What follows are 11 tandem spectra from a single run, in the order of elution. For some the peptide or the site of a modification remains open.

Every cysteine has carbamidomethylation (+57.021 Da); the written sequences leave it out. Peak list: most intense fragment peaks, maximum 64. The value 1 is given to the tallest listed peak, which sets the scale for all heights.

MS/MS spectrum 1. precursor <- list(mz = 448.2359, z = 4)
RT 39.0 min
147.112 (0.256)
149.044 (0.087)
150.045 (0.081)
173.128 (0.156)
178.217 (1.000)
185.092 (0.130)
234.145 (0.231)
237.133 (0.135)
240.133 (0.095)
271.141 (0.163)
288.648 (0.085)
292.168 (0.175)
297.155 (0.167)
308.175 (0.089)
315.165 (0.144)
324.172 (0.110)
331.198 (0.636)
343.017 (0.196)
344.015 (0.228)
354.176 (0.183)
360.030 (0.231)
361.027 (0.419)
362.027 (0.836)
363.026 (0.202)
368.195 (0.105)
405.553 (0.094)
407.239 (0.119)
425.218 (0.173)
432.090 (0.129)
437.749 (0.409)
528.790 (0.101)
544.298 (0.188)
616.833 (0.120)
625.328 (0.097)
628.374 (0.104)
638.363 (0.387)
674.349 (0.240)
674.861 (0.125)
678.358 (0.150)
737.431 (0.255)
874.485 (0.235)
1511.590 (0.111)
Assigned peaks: y1 = 147.112; y2 = 234.145; y3 = 331.198; y6 = 638.363; y7 = 737.431; y8 = 874.485; y8²⁺ = 437.749; y8³⁺ = 292.168; y13²⁺ = 674.349; b2-H2O = 354.176; b3-H2O = 425.218; int(GIH) = 308.175; int(HVGI) = 407.239
Proposed sequence: EK[GG]AN[Deamidated]GTTVHVGIHPSK (confidence 90%)
Formula: C76H124N24O26; Monoisotopic mass: 1788.9119 Da

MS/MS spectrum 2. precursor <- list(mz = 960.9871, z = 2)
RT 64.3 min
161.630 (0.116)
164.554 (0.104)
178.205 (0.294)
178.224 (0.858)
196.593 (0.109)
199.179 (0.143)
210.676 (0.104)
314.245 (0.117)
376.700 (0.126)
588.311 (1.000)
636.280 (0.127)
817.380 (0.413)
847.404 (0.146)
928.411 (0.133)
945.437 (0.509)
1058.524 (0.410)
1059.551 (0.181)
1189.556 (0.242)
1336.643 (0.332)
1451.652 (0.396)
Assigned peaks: y6 = 588.311; y9 = 817.380; y10 = 945.437; y11 = 1058.524; y12 = 1189.556; y13 = 1336.643; y14 = 1451.652; y15²⁺ = 847.404; y10-NH3 = 928.411; a2 = 199.179; int(K[GG]DFM) = 636.280
Proposed sequence: IIK[GG]DFMIQGGDPTGTGR with an M+1 precursor (confidence 99%)
Formula: C82H134N24O27S; Monoisotopic mass: 1918.9571 Da

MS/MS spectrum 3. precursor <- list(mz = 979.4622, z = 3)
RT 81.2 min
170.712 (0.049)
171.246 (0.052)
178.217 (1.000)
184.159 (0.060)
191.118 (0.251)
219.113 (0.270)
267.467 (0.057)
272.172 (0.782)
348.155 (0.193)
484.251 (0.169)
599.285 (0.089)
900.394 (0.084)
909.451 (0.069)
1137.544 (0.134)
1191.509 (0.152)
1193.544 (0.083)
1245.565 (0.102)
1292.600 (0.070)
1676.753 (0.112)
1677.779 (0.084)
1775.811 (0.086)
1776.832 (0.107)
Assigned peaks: y2 = 272.172; y4 = 484.251; y5 = 599.285; y7 = 900.394; y9 = 1191.509; y13 = 1676.753; y14 = 1775.811; y19²⁺ = 1137.544; y21²⁺ = 1245.565; b2 = 219.113; b3 = 348.155; y20-NH3²⁺ = 1193.544; a2 = 191.118
Proposed sequence: AFEVSEN[Deamidated]GNLVVSGK[GG]VYQWDDPDPR (confidence 70%) / AFEVSENGN[Deamidated]LVVSGK[GG]VYQWDDPDPR (confidence 15%)

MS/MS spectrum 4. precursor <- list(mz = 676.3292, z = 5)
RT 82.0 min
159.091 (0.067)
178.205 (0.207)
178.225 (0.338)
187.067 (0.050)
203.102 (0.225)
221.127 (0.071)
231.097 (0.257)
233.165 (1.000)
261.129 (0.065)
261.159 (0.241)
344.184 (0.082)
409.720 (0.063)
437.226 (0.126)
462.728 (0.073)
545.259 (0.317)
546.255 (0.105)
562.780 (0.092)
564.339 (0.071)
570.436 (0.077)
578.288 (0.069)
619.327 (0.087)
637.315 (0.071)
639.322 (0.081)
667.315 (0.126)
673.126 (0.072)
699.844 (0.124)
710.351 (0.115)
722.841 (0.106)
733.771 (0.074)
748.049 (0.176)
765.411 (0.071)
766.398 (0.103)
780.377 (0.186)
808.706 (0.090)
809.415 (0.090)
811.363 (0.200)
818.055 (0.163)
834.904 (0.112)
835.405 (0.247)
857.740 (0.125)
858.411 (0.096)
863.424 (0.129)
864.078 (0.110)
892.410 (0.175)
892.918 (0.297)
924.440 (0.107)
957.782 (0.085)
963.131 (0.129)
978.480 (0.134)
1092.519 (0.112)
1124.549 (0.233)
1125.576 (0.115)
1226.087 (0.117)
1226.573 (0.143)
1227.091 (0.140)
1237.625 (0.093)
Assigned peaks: y5 = 545.259; y7 = 811.363; y8 = 924.440; y8²⁺ = 462.728; y10 = 1124.549; y10²⁺ = 562.780; y15²⁺ = 834.904; y16²⁺ = 892.410; y21²⁺ = 1226.087; y24³⁺ = 963.131; b2 = 261.159; b10 = 1237.625; b10²⁺ = 619.327; a2 = 233.165; int(ITE) = 344.184; imm. W = 159.091; y16²⁺+i = 892.918
Proposed sequence: FITEIWHPNVDK[GG]N[Deamidated]GDVCISILHEPGEDK (confidence 85%)
Formula: C149H225N39O49S; Monoisotopic mass: 3376.6034 Da

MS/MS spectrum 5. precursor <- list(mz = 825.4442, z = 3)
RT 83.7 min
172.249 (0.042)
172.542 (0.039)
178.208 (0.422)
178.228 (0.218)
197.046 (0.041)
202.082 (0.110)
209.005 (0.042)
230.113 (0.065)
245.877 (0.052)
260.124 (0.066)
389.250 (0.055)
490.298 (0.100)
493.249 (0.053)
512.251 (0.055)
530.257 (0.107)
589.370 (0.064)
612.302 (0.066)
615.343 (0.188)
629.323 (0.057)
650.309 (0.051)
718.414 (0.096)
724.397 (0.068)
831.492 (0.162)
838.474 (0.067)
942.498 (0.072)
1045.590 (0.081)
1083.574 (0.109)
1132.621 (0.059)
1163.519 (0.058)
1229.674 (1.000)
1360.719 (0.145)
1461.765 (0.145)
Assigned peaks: y2 = 389.250; y3 = 490.298; y4 = 589.370; y5 = 718.414; y6 = 831.492; y8 = 1045.590; y9 = 1132.621; y10 = 1229.674; y10²⁺ = 615.343; y11 = 1360.719; y12 = 1461.765; b2 = 202.082; b5 = 530.257; b6 = 629.323; b5-H2O = 512.251; b6-NH3 = 612.302; b7-H2O = 724.397; b8-NH3 = 838.474; int(TQ) = 230.113; int(SAT) = 260.124
Proposed sequence: SNTQVVLLSATMPSDVLEVTK[GG]K (confidence 99%)
Formula: C106H184N28O37S; Monoisotopic mass: 2473.3098 Da

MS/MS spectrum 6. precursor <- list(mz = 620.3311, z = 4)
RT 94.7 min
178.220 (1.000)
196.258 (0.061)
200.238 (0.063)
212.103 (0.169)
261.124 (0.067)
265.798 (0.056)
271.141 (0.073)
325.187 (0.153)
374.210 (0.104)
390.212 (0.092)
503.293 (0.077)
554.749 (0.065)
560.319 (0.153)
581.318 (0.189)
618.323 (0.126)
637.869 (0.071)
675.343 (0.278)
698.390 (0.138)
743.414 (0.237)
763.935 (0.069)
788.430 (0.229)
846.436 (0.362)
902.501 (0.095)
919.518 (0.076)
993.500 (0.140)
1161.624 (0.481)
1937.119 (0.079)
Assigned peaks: y4 = 560.319; y5 = 675.343; y6 = 788.430; y9 = 1161.624; y9²⁺ = 581.318; y10²⁺ = 637.869; y12²⁺ = 743.414; b2 = 390.212; b3 = 503.293; b4 = 618.323; b6 = 846.436; b7 = 993.500; b14²⁺ = 902.501; int(PN) = 212.103; int(PY) = 261.124; int(PNL) = 325.187; int(LPY) = 374.210; int(PNLPYL) = 698.390
Proposed sequence: FK[GG]LDLDFPNLPYLLDGK[GG]NK (confidence 85%)
Formula: C115H176N28O33; Monoisotopic mass: 2477.2955 Da

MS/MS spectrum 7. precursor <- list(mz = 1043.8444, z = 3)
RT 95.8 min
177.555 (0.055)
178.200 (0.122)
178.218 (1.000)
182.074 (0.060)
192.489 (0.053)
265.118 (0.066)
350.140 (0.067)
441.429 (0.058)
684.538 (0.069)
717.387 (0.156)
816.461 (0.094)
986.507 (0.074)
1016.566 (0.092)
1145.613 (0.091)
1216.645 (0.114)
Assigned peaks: y7 = 717.387; y8 = 816.461; y10 = 1016.566; y11 = 1145.613; y12 = 1216.645; b3 = 350.140; a2 = 265.118
Proposed sequence: EYGMIYLGK[GG]DTNGENIAESLVAEGLATR with an M+1 precursor (confidence 50%) / EYGMIYLGK[GG]DTN[Deamidated]GENIAESLVAEGLATR (confidence 5%)

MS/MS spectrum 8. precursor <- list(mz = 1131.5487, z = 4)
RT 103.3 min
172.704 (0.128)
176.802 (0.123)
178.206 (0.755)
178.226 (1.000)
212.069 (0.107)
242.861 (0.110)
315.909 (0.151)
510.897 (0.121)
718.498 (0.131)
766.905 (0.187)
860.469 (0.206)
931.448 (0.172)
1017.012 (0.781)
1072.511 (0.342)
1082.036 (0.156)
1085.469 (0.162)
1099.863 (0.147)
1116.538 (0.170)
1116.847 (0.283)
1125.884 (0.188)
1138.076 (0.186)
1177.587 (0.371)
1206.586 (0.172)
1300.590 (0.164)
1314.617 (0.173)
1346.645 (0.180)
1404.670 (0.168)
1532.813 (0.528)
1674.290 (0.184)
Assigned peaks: none
Proposed sequence: unassigned

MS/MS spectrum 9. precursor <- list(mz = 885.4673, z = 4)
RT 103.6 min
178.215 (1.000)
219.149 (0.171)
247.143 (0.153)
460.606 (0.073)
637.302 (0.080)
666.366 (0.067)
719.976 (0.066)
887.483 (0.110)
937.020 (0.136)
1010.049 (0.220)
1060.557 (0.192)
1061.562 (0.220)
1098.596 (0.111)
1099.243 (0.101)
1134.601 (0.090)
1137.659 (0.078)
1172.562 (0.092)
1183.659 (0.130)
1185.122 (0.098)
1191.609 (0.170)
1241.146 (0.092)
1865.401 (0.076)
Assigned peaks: y8 = 887.483; y10 = 1137.659; y12²⁺ = 666.366; y18²⁺ = 1010.049; y19²⁺ = 1060.557; y21²⁺ = 1191.609; y22²⁺ = 1241.146; b2 = 247.143; a2 = 219.149
Proposed sequence: FVIGN[Deamidated]GK[GG]NLVDFTFVENVVHGHILAAEQLSR (confidence 75%) / FVIGNGK[GG]N[Deamidated]LVDFTFVENVVHGHILAAEQLSR (confidence 15%)

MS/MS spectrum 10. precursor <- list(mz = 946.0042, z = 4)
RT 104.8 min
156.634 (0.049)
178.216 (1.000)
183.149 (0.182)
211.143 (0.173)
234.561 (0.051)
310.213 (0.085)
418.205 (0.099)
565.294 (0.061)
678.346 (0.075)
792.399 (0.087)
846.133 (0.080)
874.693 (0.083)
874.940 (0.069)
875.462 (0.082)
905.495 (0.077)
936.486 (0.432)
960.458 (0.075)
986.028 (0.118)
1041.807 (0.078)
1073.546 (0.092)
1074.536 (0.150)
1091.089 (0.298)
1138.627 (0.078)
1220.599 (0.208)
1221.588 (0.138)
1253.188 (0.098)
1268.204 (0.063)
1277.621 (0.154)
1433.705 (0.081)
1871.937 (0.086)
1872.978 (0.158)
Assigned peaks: y3 = 418.205; y5 = 678.346; y6 = 792.399; y7 = 905.495; y12 = 1433.705; y15 = 1871.937; y15²⁺ = 936.486; y16²⁺ = 986.028; y18²⁺ = 1091.089; b7 = 960.458; b8 = 1073.546; b9 = 1220.599; b10 = 1277.621; y19-H2O²⁺ = 1138.627; int(PI-CO) = 183.149; int(PI) = 211.143; int(PIV) = 310.213
Proposed sequence: TK[GG]VMQEEIFGPILPIVPVK[GG]NVDEAINFINER (confidence 30%)

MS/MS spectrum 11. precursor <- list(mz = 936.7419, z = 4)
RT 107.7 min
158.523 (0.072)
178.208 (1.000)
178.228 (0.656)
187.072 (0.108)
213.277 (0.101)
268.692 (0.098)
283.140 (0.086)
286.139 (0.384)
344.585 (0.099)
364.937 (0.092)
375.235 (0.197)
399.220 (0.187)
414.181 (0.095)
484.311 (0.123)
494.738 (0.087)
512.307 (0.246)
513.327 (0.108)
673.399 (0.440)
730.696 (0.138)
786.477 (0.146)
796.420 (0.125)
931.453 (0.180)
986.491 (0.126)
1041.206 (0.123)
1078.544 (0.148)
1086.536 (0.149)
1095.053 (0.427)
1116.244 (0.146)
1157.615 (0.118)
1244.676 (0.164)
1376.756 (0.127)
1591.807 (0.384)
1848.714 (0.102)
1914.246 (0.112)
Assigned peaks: y3 = 375.235; y6 = 673.399; y7 = 786.477; y10 = 1244.676; y13 = 1591.807; y13²⁺ = 796.420; y19²⁺ = 1095.053; b2 = 187.072; b3 = 286.139; b4 = 399.220; b5 = 512.307; y19-NH3²⁺ = 1086.536; a5 = 484.311; int(PNA) = 283.140; int(PNAM) = 414.181
Proposed sequence: DAVLLLFANK[GG]QDLPNAMAISEMTDK[GG]LGLQSLR (confidence 35%)

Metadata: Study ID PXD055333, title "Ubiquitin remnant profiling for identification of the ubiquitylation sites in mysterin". Organism(s): Homo sapiens. Sample details: strain: HEK293T; material: cells; genotype: mysterin RING finger mutant (H4014N) overexpression; extract: K-ε-GG ubiquitin remnant peptide enrichment. The proteins were cleaved with trypsin. Instrument and fragmentation method: Orbitrap Fusion Lumos, HCD.